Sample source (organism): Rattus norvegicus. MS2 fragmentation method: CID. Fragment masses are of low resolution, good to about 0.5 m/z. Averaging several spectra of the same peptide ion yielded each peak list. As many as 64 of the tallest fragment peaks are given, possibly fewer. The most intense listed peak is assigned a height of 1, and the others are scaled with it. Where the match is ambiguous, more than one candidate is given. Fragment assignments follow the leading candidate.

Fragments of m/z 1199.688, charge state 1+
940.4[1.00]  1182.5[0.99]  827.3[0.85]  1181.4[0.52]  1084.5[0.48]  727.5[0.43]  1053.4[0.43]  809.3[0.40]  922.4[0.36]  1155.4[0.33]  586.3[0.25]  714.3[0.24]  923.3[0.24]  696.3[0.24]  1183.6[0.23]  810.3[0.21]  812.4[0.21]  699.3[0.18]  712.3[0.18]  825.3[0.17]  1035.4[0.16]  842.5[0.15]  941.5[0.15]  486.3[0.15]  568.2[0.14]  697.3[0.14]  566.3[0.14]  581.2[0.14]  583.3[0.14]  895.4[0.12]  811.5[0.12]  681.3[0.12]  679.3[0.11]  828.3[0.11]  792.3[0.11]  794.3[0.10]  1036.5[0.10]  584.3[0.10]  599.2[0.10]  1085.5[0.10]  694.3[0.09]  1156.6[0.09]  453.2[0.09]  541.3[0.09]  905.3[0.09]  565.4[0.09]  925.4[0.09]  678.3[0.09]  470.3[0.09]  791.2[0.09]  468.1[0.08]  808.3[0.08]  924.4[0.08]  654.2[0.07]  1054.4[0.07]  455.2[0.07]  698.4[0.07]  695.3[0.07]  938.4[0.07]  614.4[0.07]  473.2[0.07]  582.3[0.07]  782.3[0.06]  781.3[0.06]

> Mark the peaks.
b8 (940.4); b7 (827.3); y9 (1084.5); y6 (727.5); b9 (1053.4); b7-H2O (809.3); b8-H2O (922.4); b5 (586.3); b6 (714.3); b8-H2O isotope (923.3); b6-H2O (696.3); b7-H2O isotope (810.3); b9-H2O (1035.4); y7 (842.5); b8 isotope (941.5); y4 (486.3); b5-H2O (568.2); b7 isotope (828.3); b9-H2O isotope (1036.5); y9 isotope (1085.5); b9 isotope (1054.4); y5 (614.4)

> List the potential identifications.
DLEDLQILIK (0.99)

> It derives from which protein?
Aconitate hydratase, mitochondrial (Aco2, Q9ER34), residues 578 to 587.

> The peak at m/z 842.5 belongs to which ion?
At m/z 842.5 the ion is y7, which denotes the last 7 residues (DLQILIK), charge 1+.

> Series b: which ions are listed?
b5, b6, b7, b8 and b9.

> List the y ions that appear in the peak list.
y4, y5, y6, y7 and y9.